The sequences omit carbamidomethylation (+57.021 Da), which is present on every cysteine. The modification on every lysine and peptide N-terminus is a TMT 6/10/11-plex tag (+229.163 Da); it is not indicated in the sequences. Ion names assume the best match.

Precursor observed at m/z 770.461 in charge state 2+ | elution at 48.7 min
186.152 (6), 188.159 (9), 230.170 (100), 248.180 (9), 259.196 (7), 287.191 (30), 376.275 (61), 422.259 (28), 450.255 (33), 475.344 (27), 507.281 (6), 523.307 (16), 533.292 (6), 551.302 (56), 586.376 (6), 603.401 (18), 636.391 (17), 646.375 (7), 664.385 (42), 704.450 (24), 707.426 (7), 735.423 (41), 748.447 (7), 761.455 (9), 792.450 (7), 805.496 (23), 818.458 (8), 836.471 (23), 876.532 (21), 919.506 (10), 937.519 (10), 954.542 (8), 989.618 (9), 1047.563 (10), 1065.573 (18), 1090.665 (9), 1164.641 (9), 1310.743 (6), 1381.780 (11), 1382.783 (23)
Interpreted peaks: 376.275 is y(1) +K | 475.344 is y(2) +V | 603.401 is y(3) +Q | 704.450 is y(4) +T | 805.496 is y(5) +T | 876.532 is y(6) +A | 989.618 is y(7) +L | 1090.665 is y(8) +T | 287.191 is b(1) +G | 450.255 is b(2) +Y | 551.302 is b(3) +T | 664.385 is b(4) +L | 735.423 is b(5) +A | 836.471 is b(6) +T | 937.519 is b(7) +T | 1065.573 is b(8) +Q | 1164.641 is b(9) +V | 586.376 is y(3)-NH3 | 533.292 is b(3)-H2O | 646.375 is b(4)-H2O | 818.458 is b(6)-H2O | 919.506 is b(7)-H2O | 1047.563 is b(8)-H2O | 259.196 is a(1) | 422.259 is a(2) | 523.307 is a(3) | 636.391 is a(4) | 707.426 is a(5) | 761.455 is precursor-H2O²⁺ | 230.170 is whole tag
Ranking: {"GYTLATTQVK": "99%"}
Modifications: only the fixed ones; Matched intensity: 88%; Neutral mass: 1538.907 Da

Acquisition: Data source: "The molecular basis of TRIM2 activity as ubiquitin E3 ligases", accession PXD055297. The study's record names Homo sapiens and Mus musculus. Sample conditions: method: TMT isobaric labelling, high pH reversed-phase fractionation, nanoLC-MS/MS DDA; fraction: fraction 3. The proteins underwent trypsin digestion. Fragmentation by HCD.